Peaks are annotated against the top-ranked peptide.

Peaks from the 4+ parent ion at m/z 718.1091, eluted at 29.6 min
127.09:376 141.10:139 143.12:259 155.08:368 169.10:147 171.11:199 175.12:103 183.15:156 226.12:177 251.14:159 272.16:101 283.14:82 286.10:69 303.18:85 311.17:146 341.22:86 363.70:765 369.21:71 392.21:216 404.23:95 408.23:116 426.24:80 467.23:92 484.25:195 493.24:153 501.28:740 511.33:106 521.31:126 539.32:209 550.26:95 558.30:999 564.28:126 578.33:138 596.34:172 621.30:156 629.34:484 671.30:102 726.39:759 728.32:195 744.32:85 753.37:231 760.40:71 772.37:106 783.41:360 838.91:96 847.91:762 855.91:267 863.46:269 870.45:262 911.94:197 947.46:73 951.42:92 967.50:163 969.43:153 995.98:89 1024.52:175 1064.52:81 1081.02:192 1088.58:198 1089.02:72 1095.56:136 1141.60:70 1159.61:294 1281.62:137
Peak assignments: 175.12 -> y(1) | 303.18 -> y(3) | 404.23 -> y(4) | 501.28 -> y(5) | 251.14 -> y(5)^2+ | 558.30 -> y(6) | 629.34 -> y(7) | 726.39 -> y(8) | 363.70 -> y(8)^2+ | 783.41 -> y(9) | 392.21 -> y(9)^2+ | 870.45 -> y(10) | 967.50 -> y(11) | 484.25 -> y(11)^2+ | 1024.52 -> y(12) | 1095.56 -> y(13) | 1281.62 -> y(15) | 847.91 -> y(19)^2+ | 911.94 -> y(21)^2+ | 947.46 -> y(22)^2+ | 995.98 -> y(23)^2+ | 1081.02 -> y(25)^2+ | 171.11 -> b(2) | 272.16 -> b(3) | 426.24 -> b(5) | 539.32 -> b(6) | 596.34 -> b(7) | 838.91 -> y(19)-H2O^2+ | 311.17 -> b(4)-H2O | 408.23 -> b(5)-H2O | 521.31 -> b(6)-H2O | 578.33 -> b(7)-H2O | 143.12 -> a(2) | 511.33 -> a(6) | 127.09 -> int. GP-CO | 141.10 -> int. PA-CO | 155.08 -> int. GP | 169.10 -> int. PA | 226.12 -> int. GPA | 283.14 -> int. GPAG | 286.10 -> int. P(+15.99)GD | 369.21 -> int. LTGP | 467.23 -> int. P(+15.99)GPAGA
Top candidate: GLTGPIGP(+15.99)P(+15.99)GPAGAP(+15.99)GDKGEAGPSGPAGPTGAR
Estimated probability: 40%
Other contenders: GLTGPIGPP(+15.99)GP(+15.99)AGAP(+15.99)GDKGEAGPSGPAGPTGAR 30%
The fragments leave the site open.

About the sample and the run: The sample: organism: Panthera tigris; material: bone; setting: modern museum specimen; extract: ammonium bicarbonate extraction, trypsin digestion. The protease used was trypsin. Instrument: Orbitrap Exploris 480; fragmentation: HCD.